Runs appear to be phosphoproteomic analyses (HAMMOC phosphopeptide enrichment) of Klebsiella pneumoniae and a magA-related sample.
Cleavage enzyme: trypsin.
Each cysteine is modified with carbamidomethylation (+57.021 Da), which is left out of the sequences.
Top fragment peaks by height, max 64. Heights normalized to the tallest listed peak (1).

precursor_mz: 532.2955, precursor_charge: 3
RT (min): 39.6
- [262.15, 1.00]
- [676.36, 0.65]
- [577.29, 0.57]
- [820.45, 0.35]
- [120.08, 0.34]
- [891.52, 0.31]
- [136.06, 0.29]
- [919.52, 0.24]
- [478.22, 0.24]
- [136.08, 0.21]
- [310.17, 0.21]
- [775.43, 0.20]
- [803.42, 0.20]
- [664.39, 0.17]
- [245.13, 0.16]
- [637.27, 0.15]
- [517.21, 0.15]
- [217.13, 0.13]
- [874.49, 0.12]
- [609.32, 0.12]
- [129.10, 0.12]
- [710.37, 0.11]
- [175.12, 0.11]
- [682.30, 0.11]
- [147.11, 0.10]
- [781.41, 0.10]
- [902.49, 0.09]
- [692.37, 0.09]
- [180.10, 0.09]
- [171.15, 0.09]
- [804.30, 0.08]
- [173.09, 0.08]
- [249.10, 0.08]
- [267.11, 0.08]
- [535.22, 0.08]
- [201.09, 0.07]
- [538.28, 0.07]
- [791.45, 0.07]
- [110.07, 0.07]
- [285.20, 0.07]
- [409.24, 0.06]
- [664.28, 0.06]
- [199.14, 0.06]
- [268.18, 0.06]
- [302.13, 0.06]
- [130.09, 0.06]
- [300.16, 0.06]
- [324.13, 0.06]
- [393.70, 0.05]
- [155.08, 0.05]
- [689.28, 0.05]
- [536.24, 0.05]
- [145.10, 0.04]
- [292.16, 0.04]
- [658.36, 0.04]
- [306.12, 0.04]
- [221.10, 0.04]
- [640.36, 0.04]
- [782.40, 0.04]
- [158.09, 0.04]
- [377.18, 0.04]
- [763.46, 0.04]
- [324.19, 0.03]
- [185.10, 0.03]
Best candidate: KRPFYQVVVTDSR, probability 0.99
PTMs: none; Precursor error: +1.2 ppm; Share of listed intensity explained: 58%; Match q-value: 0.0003; Observed mass: 1593.865 Da
Marked peaks:
- [262.15, 1.00] [y2]
- [676.36, 0.65] [y6]
- [577.29, 0.57] [y5]
- [820.45, 0.35] [b6]
- [120.08, 0.34] [F immonium]
- [891.52, 0.31] [a7]
- [136.06, 0.29] [none]
- [919.52, 0.24] [b7]
- [478.22, 0.24] [y4]
- [136.08, 0.21] [Y immonium]
- [310.17, 0.21] [none]
- [775.43, 0.20] [y7]
- [803.42, 0.20] [b6-NH3]
- [664.39, 0.17] [none]
- [245.13, 0.16] [y2-NH3]
- [637.27, 0.15] [none]
- [517.21, 0.15] [none]
- [217.13, 0.13] [none]
- [874.49, 0.12] [none]
- [609.32, 0.12] [none]
- [129.10, 0.12] [none]
- [710.37, 0.11] [none]
- [175.12, 0.11] [y1]
- [682.30, 0.11] [none]
- [147.11, 0.10] [none]
- [781.41, 0.10] [none]
- [902.49, 0.09] [b7-NH3]
- [692.37, 0.09] [none]
- [180.10, 0.09] [none]
- [171.15, 0.09] [internal-VV-CO]
- [804.30, 0.08] [none]
- [173.09, 0.08] [none]
- [249.10, 0.08] [none]
- [267.11, 0.08] [none]
- [535.22, 0.08] [none]
- [201.09, 0.07] [none]
- [538.28, 0.07] [none]
- [791.45, 0.07] [none]
- [110.07, 0.07] [none]
- [285.20, 0.07] [b2]
- [409.24, 0.06] [none]
- [664.28, 0.06] [none]
- [199.14, 0.06] [internal-VV]
- [268.18, 0.06] [b2-NH3]
- [302.13, 0.06] [none]
- [130.09, 0.06] [none]
- [300.16, 0.06] [none]
- [324.13, 0.06] [none]
- [393.70, 0.05] [none]
- [155.08, 0.05] [none]
- [689.28, 0.05] [none]
- [536.24, 0.05] [none]
- [145.10, 0.04] [none]
- [292.16, 0.04] [none]
- [658.36, 0.04] [none]
- [306.12, 0.04] [none]
- [221.10, 0.04] [none]
- [640.36, 0.04] [none]
- [782.40, 0.04] [none]
- [158.09, 0.04] [y1-NH3]
- [377.18, 0.04] [y3]
- [763.46, 0.04] [none]
- [324.19, 0.03] [none]
- [185.10, 0.03] [none]